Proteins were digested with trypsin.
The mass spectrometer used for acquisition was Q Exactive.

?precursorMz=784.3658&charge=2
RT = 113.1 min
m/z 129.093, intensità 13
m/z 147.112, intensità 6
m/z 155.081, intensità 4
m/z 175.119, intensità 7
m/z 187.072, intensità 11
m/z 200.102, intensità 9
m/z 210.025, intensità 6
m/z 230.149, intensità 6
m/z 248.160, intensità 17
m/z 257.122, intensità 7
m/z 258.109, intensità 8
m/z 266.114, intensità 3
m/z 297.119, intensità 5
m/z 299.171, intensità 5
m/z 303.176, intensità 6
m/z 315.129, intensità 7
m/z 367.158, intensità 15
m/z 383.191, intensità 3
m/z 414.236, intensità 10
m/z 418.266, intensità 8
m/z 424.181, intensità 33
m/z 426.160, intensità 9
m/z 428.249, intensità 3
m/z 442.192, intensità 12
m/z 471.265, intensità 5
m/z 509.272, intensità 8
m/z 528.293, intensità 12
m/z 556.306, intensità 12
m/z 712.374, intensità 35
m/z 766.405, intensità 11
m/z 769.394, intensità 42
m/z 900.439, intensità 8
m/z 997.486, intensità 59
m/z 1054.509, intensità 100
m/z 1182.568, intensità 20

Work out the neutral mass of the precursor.
The expression (m/z − 1.00728) × 2 evaluates to 1566.717 Da.

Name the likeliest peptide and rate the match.
GEAGAQGPMGPSGPAGAR (0.99)

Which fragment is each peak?
1054.509 [y12]; 997.486 [y11]; 769.394 [y9]; 712.374 [y8]; 1182.568 [y13]; 528.293 [y6]; 187.072 [b2]; 200.102 [internal-AQ]; 258.109 [b3]; 900.439 [y10]; 315.129 [b4]; 175.119 [y1]; 257.122 [internal-GAQ]; 303.176 [y3]; 471.265 [y5]; 297.119 [b4-H2O]; 155.081 [internal-GP]

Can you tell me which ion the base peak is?
For m/z 1054.509, the assignment is y12: the last 12 residues (GPMGPSGPAGAR), charge 1+.

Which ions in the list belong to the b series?
b2, b3 and b4.

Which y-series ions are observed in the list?
y1, y3, y5, y6, y8, y9, y10, y11, y12 and y13.

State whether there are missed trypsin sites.
None.